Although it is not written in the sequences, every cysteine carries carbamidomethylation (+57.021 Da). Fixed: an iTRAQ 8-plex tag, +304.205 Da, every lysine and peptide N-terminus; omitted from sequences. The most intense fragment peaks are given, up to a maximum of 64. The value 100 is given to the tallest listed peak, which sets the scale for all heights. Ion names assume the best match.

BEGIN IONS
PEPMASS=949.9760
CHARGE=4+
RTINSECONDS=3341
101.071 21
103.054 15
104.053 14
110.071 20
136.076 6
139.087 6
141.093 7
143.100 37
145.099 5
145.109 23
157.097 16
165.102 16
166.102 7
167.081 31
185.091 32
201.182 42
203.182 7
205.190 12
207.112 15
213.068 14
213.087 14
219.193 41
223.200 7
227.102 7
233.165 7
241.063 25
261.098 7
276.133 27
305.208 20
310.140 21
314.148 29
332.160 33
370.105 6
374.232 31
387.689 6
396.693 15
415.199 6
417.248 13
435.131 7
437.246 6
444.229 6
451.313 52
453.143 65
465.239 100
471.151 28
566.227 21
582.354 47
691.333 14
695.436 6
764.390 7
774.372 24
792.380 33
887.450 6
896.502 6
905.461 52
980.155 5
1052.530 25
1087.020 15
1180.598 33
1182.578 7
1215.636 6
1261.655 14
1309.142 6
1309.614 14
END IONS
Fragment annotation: y1 +K = 451.313 | y2 +M = 582.354 | y3 +I = 695.436 | y5 +NS = 896.502 | y8 +TTY = 1261.655 | y10++ +HE = 764.390 | y17++ = 1087.020 | y21++ = 1309.142 | b1 +C = 465.239 | b3 +PE = 691.333 | b4 +T = 792.380 | b5 +L = 905.461 | b6 +F = 1052.530 | b7 +Q = 1180.598 | b4-H2O = 774.372 | b5-H2O = 887.450 | a1 = 437.246 | int(PSF-H2O) = 314.148 | int(PSF) = 332.160 | imm Q = 101.071 | imm M = 104.053 | imm H = 110.071 | imm Y = 136.076 | cleaved tag = 305.208
Sequence: CPETLFQPSFIGMESAGIHETTYNSIMK
How sure: very likely
Other contenders: none in contention
Mods: only the fixed ones
Calculated monoisotopic mass: 3795.8772 Da
Mass error: -0.6 ppm
Share of listed intensity explained: 47%
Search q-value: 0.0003
Observed mass: 3795.875 Da
Residues the ladder does not order: P2-E3, P8-I11, G12-I18, H19-E20, T21-Y23, N24-S25

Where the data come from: Digested with trypsin. Analysis was carried out on Q Exactive.